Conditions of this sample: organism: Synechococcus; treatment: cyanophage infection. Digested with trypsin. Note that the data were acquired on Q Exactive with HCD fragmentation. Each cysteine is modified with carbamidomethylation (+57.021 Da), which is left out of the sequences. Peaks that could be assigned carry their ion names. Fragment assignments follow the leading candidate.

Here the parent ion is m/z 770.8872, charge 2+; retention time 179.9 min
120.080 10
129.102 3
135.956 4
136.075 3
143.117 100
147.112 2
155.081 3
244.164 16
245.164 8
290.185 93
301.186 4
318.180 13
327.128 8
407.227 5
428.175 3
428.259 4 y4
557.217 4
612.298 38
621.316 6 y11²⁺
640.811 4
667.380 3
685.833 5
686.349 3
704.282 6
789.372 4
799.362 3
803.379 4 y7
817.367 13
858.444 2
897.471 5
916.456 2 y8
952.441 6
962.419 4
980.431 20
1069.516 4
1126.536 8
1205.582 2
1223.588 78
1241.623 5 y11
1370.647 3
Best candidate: DALPDLLNTCPVGR
Certainty: 0.90
Alternative assignments: none found
PTMs: only the fixed ones
Monoisotopic mass: 1539.7715 Da
Error: -7.6 ppm
Share of listed intensity explained: 4%
Backbone bonds with an ion: 4 of 13
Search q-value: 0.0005
Observed mass: 1539.760 Da